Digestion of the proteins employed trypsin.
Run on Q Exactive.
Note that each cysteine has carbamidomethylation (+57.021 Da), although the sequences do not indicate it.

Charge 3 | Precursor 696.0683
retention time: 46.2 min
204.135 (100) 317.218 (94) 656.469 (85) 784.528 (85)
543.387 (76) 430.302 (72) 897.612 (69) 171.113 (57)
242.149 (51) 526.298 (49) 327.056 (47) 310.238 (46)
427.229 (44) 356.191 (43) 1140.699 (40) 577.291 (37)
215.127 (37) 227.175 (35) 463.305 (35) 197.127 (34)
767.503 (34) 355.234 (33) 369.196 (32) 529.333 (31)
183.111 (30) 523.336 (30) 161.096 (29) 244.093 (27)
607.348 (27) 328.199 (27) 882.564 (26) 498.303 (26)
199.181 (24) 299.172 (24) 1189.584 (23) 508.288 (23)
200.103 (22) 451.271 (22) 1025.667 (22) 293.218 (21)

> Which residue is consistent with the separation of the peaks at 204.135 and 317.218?
The residue matching the gap of 113.083 is leucine or isoleucine (L/I), residue mass 113.084.

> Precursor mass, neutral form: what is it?
2085.183 Da, the result of (m/z minus 1.00728) times 3.

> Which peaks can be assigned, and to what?
| m/z | ion |
|---|---|
| 204.135 | y2 |
| 317.218 | y3 |
| 430.302 | y4 |
| 543.387 | y5 |
| 656.469 | y6 |
| 784.528 | y7 |
| 897.612 | y8 |
| 1025.667 | y9 |
| 1140.699 | y10 |
| 171.113 | b2 |
| 242.149 | b3 |
| 299.172 | b4 |
| 427.229 | b6 |
| 526.298 | b7 |
| 1189.584 | b13 |
| 767.503 | y7-NH3 |
| 508.288 | b7-H2O |
| 498.303 | a7 |
| 199.181 | int IL-CO |
| 200.103 | int AGA |
| 227.175 | int IL |
| 244.093 | int DQ |
| 355.234 | int LQI |

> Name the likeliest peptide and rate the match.
AVAGAGVLSGYDQLQILLLGK [0.99]

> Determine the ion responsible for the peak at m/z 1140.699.
m/z 1140.699: y10, the last 10 residues (DQLQILLLGK), charge 1+.

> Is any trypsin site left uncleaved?
None.

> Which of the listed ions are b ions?
b2, b3, b4, b6, b7 and b13.

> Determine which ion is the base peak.
The peak at m/z 204.135 belongs to y2, i.e. the last 2 residues (GK), charge 1+.